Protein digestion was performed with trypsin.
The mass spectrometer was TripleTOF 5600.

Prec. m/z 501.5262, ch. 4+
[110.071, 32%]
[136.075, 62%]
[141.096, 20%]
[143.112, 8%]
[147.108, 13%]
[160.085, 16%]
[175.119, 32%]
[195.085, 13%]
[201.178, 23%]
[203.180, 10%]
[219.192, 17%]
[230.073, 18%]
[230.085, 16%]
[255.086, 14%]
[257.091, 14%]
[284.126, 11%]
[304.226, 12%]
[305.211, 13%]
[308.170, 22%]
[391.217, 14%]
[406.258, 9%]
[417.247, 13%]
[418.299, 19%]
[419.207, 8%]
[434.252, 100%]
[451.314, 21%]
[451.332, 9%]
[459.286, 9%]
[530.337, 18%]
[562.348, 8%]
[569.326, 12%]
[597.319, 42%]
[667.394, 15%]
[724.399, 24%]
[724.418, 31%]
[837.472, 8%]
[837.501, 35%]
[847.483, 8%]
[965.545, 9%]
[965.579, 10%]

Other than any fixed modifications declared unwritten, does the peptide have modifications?
Yes: an iTRAQ 8-plex tag on the N-terminus.

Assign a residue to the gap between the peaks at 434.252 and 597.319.
The two peaks differ by 163.067; this matches tyrosine (Y), residue mass 163.063.

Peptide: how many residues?
Its length is 14 residues.

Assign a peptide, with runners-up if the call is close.
(itraq8)-EYLDNVQLGHILER
Confidence in the match: almost certain

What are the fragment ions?
110.071	immonium H
136.075	immonium Y
175.119	y1
406.258	a1
417.247	y3
434.252	b1
530.337	y4
569.326	a2
597.319	b2
667.394	y5
724.418	y6
837.501	y7
965.545	y8

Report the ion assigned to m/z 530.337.
The ion at m/z 530.337 is y4, corresponding to the last 4 residues (ILER), charge 1+.

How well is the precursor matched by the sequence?
With a calculated m/z of 501.5270, the error comes to -1.7 ppm.

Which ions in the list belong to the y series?
y1, y3, y4, y5, y6, y7 and y8.